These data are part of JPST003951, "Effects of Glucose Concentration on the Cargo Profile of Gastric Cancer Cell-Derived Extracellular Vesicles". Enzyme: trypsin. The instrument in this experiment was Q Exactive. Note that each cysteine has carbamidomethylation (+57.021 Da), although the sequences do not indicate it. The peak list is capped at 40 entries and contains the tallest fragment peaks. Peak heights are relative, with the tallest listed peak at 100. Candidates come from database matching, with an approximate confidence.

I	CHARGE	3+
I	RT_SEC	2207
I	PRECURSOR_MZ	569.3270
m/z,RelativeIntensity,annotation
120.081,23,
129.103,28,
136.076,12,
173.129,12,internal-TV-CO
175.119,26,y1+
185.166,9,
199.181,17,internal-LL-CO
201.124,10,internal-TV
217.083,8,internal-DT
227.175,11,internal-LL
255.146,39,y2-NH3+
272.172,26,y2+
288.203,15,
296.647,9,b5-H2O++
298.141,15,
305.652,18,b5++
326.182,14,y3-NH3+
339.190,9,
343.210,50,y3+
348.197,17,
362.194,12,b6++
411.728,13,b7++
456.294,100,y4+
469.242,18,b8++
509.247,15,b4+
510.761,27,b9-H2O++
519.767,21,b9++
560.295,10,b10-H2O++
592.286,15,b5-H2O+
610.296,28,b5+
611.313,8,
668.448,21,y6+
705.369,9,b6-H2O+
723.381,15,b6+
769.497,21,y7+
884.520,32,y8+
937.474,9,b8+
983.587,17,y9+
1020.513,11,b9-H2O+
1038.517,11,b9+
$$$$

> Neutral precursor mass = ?
M = (m/z − 1.00728) × 3 = 1704.959 Da.

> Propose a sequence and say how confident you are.
- KQDHTIVDTVLLAPR (0.99)

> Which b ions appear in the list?
b4, b5, b6, b7, b8 and b9.